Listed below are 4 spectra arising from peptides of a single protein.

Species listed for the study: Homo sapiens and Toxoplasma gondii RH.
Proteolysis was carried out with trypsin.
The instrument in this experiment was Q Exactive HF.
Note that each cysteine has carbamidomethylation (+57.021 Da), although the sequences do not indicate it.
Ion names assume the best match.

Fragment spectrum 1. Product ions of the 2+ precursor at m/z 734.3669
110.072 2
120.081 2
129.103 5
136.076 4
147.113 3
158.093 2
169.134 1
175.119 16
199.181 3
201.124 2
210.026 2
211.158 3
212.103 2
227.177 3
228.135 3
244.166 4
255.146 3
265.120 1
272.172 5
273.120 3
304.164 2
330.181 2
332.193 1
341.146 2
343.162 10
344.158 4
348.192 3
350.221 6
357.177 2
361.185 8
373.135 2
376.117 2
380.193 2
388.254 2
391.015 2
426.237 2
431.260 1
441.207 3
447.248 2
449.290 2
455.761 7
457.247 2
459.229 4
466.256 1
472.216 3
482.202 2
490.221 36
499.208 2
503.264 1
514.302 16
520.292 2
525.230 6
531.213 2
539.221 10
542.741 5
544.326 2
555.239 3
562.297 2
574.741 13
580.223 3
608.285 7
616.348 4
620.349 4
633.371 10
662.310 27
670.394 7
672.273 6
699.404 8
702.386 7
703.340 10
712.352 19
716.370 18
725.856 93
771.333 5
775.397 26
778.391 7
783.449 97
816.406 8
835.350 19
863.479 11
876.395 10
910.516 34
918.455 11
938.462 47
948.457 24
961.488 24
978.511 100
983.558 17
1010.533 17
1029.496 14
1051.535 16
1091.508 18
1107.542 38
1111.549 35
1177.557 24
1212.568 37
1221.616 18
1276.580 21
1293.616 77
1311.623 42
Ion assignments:
  175.119 y1
  361.185 y3
  490.221 y4
  835.350 y7
  948.457 y8
  1212.568 y10
  1311.623 y11
  520.292 b4
  633.371 b5
  863.479 b7
  978.511 b8
  1107.542 b9
  1293.616 b11
  158.093 y1-NH3
  273.120 y2-NH3
  344.158 y3-NH3
  472.216 y4-H2O
  503.264 b4-NH3
  616.348 b5-NH3
  961.488 b8-NH3
  1276.580 b11-NH3
  725.856 precursor-NH3^2
  201.124 internal VT
  265.120 internal TY
  376.117 internal MDE
  459.229 internal LVMD
  136.076 imm Y
Interpretation: RVTYLVMDEADR, almost certain

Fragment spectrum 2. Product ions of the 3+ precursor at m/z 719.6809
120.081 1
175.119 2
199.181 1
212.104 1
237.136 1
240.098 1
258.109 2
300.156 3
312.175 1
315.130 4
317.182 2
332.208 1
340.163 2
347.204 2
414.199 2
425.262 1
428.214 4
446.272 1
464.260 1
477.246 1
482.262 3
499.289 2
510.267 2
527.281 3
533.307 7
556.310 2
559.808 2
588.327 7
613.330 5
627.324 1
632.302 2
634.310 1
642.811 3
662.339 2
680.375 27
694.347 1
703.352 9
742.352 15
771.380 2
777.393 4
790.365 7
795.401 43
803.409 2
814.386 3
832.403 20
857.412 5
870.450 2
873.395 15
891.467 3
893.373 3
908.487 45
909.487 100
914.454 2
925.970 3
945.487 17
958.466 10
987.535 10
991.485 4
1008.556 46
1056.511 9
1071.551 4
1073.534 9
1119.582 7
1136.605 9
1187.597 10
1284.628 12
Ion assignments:
  175.119 y1
  312.175 y2
  425.262 y3
  588.327 y4
  703.352 y5
  832.403 y6
  945.487 y7
  1073.534 y8
  1187.597 y9
  1284.628 y10
  642.811 y10^2
  237.136 b2
  464.260 b4
  627.324 b5
  742.352 b6
  873.395 b7
  814.386 y6-H2O
  1056.511 y8-NH3
  634.310 y10-NH3^2
  332.208 b3-H2O
  340.163 internal PNQ
Interpretation: HVINYDMPNQIEDYIHR, almost certain

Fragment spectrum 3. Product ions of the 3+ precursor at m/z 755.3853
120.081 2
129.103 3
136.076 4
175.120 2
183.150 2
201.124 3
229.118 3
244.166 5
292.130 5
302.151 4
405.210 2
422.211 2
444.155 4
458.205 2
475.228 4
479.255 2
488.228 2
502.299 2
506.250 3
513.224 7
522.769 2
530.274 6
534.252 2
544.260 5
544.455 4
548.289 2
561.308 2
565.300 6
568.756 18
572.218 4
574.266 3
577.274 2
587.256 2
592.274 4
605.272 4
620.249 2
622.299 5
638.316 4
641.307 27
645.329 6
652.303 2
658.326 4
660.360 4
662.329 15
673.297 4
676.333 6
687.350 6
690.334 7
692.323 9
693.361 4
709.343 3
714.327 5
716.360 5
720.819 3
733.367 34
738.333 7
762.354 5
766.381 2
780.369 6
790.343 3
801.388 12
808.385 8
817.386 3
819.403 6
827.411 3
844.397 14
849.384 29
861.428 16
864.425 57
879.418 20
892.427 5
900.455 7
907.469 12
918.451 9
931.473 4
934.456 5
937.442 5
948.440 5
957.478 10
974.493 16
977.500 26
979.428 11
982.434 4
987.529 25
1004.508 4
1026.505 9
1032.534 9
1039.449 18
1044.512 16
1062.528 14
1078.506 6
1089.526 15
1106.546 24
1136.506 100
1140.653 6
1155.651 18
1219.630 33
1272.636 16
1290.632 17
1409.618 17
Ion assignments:
  502.299 y4
  662.329 y5
  733.367 y6
  861.428 y7
  974.493 y8
  1089.526 y9
  645.329 y11^2
  592.274 b5
  819.403 b7
  918.451 b8
  1062.528 b10
  1290.632 b12
  766.381 b14^2
  129.103 y1-H2O
  844.397 y7-NH3
  574.266 b5-H2O
  687.350 b6-H2O
  801.388 b7-H2O
  900.455 b8-H2O
  957.478 b9-H2O
  1044.512 b10-H2O
  522.769 b10-H2O^2
  1272.636 b12-H2O
  693.361 b13-H2O^2
  937.442 b17-NH3^2
Interpretation: EEPVHINVGSLDLQACQNIK, almost certain
Further peaks fit a co-eluting peptide: AAANFFSASCVPCADQSSFPK (3+, m/z 754.67): y2 244.166, b5 475.228, y5 565.300, b6 622.299, b8 780.369, y7 808.385, y8 879.418, y9 1039.449, y10 1136.506

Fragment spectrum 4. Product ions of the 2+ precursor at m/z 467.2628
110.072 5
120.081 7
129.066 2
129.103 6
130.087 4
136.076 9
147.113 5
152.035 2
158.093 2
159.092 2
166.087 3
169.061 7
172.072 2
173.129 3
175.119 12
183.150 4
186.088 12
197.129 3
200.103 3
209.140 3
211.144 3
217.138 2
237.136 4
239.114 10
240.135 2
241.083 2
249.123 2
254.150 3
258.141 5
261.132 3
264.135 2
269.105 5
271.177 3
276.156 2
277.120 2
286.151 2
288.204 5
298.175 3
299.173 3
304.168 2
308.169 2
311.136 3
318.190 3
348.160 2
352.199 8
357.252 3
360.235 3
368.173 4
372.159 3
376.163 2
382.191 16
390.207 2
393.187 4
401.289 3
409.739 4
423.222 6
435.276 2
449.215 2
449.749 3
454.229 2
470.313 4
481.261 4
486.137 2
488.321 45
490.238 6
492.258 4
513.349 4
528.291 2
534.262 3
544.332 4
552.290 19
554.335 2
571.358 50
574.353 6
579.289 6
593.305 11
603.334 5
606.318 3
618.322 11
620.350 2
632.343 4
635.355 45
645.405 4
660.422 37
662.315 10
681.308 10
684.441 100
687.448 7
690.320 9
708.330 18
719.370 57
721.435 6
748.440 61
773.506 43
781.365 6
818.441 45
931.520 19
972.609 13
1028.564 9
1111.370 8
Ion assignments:
  175.119 y1
  288.204 y2
  401.289 y3
  488.321 y4
  635.355 y5
  748.440 y6
  186.088 b2
  299.173 b3
  470.313 y4-H2O
  571.358 y5-CH4SO
  684.441 y6-CH4SO
  169.061 b2-NH3
  158.093 a2
  271.177 a3
  348.160 internal LM(+15.99)S
Interpretation: GQLM(+15.99)SLLR, almost certain
Further peaks fit a co-eluting peptide: VWSPLVTEEGKR (3+, m/z 467.59): y3 360.235, y5 618.322, y6 719.370, y7 818.441, y8 931.520

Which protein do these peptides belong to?
RNA helicase (BN1205_060670, B9PVZ6, Toxoplasma gondii).

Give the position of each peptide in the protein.
RVTYLVMDEADR (276-287), EEPVHINVGSLDLQACQNIK (331-350), GQLMSLLR (363-370), HVINYDMPNQIEDYIHR (446-462).

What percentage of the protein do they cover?
57 of 550 residues (10%).